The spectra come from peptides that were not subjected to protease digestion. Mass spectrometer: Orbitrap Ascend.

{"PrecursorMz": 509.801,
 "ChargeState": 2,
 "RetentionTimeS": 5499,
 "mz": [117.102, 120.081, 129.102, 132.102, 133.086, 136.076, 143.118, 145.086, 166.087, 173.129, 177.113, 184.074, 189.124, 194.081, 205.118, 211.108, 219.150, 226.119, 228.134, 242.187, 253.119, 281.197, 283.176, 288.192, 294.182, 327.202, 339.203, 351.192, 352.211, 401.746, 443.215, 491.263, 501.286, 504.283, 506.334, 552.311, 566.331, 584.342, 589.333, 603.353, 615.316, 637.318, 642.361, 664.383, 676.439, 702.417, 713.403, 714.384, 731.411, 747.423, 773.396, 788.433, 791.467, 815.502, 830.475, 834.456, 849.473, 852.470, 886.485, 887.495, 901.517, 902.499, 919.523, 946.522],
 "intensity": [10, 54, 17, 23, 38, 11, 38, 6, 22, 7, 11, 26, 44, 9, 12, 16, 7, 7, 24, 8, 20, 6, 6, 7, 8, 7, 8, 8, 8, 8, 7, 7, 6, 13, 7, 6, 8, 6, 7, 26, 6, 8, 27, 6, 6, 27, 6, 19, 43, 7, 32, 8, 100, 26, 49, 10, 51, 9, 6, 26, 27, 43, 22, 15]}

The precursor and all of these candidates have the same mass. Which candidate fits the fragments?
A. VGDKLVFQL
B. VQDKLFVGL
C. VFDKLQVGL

B: VQDKLFVGL. Count of matched b and y ions: 3 for A, 11 for B and 8 for C.

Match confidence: 99%
Explained peaks: immonium F 120.081, y1 132.102, y2 189.124, b2-NH3 211.108, b2 228.134, int. KL 242.187, y3 288.192, parent-NH3++ 501.286, int. DKLF 504.283, b5-H2O 566.331, b5 584.342, y6 676.439, b6-H2O 713.403, b6-NH3 714.384, b6 731.411, y7 791.467, b7 830.475, b8 887.495, y8-H2O 901.517, y8-NH3 902.499, y8 919.523